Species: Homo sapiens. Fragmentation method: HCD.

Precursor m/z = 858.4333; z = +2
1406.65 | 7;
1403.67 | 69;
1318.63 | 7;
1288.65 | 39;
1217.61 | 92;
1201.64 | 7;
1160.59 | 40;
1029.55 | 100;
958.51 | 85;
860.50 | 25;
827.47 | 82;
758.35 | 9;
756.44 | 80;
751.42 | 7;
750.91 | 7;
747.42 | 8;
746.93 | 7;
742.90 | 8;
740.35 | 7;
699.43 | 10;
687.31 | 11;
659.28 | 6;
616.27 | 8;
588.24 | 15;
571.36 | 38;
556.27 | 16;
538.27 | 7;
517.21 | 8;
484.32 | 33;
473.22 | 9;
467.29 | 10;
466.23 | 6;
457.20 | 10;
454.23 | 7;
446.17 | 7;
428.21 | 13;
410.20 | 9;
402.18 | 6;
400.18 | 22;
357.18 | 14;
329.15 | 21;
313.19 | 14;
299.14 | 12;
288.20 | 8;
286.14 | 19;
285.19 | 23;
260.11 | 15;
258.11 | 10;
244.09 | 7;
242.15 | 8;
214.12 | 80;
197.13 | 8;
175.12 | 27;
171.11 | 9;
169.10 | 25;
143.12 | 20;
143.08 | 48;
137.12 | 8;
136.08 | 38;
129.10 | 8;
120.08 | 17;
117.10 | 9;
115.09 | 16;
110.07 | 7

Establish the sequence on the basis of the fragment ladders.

Precursor record: m/z 858.4333 | charge 2+ | neutral mass 1714.852 Da.

The y ladder begins at 19.018 (water plus a proton) and is read from the C-terminus:
y1 175.12: +156.10 = R
y2 288.20: +113.08 = L/I
y4 484.32: +196.12 = a gap consistent with P + V
y5 571.36: +87.04 = S
y7 756.44: +185.08 = a gap consistent with A + N, or G + Q
y8 827.47: +71.03 = A
y9 958.51: +131.04 = M
y10 1029.55: +71.04 = A
y11 1160.59: +131.04 = M
y12 1217.61: +57.02 = G
y13 1288.65: +71.04 = A
y14 1403.67: +115.02 = D
From the final y ion to the whole peptide (MH+): 312.19 = perhaps R + R

Beginning at a proton (1.007), read the b ions from the N-terminus:
b2 143.08: +142.07 = perhaps A + A
b3 214.12: +71.04 = A
b4 313.19: +99.07 = V
b5 428.21: +115.02 = D
b 556.27: +128.06 = a gap consistent with Q, or A + G
b 687.31: +131.04 = M
b 758.35: +71.04 = A

Partial sequence: {142.07}AVDAGMAMA{185.08}S{196.12}LR. I and L are not distinguished.

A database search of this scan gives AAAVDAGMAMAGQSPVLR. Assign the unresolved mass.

142.07: AA, 142.074 by calculation
185.08: GQ, 185.080 by calculation
196.12: PV, 196.121 by calculation
Its calculated mass is 1714.849 Da, and the precursor gives 1714.852.

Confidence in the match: high
Interpreted peaks: 115.09 -> a2, 143.08 -> b2, 143.12 -> internal AV-28, 171.11 -> internal AV, 175.12 -> y1, 197.13 -> internal PV, 214.12 -> b3, 242.15 -> internal AAV, 244.09 -> internal DAG, 260.11 -> internal AGM, 285.19 -> a4, 286.14 -> internal AVD, 288.20 -> y2, 313.19 -> b4, 357.18 -> internal AAVD, 410.20 -> b5-18, 428.21 -> b5, 467.29 -> y4-17, 484.32 -> y4, 538.27 -> b7-18, 556.27 -> b7, 571.36 -> y5, 687.31 -> b8, 756.44 -> y7, 758.35 -> b9, 827.47 -> y8, 958.51 -> y9, 1029.55 -> y10, 1160.59 -> y11, 1217.61 -> y12, 1288.65 -> y13, 1403.67 -> y14